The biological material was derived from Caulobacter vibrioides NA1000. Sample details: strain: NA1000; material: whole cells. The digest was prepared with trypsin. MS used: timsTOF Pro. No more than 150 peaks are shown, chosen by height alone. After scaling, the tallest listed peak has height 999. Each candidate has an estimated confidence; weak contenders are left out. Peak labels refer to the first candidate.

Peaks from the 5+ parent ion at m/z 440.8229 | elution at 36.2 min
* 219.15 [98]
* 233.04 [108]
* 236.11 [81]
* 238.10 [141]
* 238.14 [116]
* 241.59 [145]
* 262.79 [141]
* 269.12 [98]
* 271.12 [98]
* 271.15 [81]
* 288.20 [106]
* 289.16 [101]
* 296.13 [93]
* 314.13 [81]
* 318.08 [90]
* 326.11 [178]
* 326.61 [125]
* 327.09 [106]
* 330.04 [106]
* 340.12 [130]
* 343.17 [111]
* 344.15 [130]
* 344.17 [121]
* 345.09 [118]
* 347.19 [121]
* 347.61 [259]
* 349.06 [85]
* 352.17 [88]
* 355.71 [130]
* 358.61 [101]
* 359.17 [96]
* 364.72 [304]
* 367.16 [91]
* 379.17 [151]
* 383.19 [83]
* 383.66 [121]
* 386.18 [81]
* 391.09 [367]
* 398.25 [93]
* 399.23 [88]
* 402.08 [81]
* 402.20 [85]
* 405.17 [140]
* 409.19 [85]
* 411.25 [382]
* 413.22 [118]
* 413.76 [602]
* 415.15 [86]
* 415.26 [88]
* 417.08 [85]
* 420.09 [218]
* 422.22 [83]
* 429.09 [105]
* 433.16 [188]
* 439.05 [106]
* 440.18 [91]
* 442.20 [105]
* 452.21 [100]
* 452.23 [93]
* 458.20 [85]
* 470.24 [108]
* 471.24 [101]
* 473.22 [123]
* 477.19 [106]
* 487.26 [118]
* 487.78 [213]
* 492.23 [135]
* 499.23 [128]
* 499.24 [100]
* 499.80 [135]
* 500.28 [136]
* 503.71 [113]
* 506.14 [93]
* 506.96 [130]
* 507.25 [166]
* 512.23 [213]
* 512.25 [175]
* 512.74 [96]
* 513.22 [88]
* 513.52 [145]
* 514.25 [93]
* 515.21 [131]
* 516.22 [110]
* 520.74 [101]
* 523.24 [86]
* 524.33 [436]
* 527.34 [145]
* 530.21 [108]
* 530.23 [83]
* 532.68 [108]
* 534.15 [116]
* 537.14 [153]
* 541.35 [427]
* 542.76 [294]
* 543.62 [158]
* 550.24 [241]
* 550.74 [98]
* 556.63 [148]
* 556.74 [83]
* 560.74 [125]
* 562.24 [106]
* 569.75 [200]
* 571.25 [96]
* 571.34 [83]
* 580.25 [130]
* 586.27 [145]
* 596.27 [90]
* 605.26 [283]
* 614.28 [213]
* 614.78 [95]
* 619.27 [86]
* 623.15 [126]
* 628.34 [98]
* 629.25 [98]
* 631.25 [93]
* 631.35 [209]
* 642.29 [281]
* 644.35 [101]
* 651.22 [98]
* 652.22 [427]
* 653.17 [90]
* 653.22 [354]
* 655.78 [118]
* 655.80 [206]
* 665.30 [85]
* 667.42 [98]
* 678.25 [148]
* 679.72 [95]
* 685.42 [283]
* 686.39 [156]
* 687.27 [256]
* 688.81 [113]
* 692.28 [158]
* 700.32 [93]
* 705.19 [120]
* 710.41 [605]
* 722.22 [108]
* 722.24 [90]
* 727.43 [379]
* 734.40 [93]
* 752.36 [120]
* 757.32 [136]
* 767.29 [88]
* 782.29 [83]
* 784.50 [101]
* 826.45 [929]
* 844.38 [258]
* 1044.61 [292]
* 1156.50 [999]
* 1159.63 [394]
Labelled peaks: 541.35: y4+, 727.43: y5+ +W, 413.76: y6++ +V, 1044.61: y8+ +AF, 1159.63: y9+ +D, 543.62: y13+++, 271.15: b3+ +GGR, 515.21: b5+ +ED, 687.27: b7+ +GD, 1156.50: b11+, 614.28: b12++ +A, 411.25: y3-NH3+, 524.33: y4-NH3+, 710.41: y5-NH3+, 355.71: y5-NH3++, 512.23: b10-H2O++, 569.75: b11-H2O++, 605.26: b12-H2O++, 314.13: internal-PTD, 614.78: b12++ M+1
ID: GGREDGDRPTDAFVWIRPR [0.90]
Explained intensity: 27%; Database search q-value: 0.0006; Organism: Caulobacter vibrioides